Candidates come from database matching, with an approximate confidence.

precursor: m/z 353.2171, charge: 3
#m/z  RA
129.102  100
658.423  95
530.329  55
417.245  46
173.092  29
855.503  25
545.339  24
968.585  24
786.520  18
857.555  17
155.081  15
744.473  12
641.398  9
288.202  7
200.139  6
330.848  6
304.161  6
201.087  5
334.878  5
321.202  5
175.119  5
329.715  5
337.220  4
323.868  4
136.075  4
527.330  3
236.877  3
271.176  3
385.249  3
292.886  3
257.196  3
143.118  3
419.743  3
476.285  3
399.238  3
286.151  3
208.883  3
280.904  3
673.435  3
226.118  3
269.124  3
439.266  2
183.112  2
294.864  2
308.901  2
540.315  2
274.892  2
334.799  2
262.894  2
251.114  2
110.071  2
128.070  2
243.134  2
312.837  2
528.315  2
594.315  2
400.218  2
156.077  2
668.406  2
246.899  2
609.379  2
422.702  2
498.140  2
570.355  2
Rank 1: AEAKKIERL
Estimated probability: 99%
Molecular formula: C46H84N14O14
Calculated monoisotopic mass: 1056.6291 Da
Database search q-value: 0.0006
From protein: Probable U3 small nucleolar RNA-associated protein 11 (UTP11, Q9Y3A2)
Species: Homo sapiens
Observed mass: 1056.629 Da
Order taken from the database: A1-E2, R8-L9
Explained peaks:
y5: 658.42
y4: 530.33
y3: 417.25
a2: 173.09
y8-18: 968.59
y6: 786.52
y7: 857.56
b6: 641.40
y2: 288.20
int. AK: 200.14
b2: 201.09
b6^2: 321.20
y5^2: 329.72
int. KIER: 527.33
y2-17: 271.18
y6-17^2: 385.25
int. KK: 257.20
y3-18: 399.24
int. ER: 286.15
int. IE: 243.13
b5: 528.32
b4: 400.22

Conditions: Sample from Homo sapiens. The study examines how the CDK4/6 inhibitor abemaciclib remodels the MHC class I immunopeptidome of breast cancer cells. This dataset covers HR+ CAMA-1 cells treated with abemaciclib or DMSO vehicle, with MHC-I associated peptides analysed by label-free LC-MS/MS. Conditions of this sample: strain: CAMA-1; material: cell line; health: breast adenocarcinoma (HR+); treatment: abemaciclib. Data were acquired on peptides that had not been treated with a protease. Spectrometer: LTQ FT.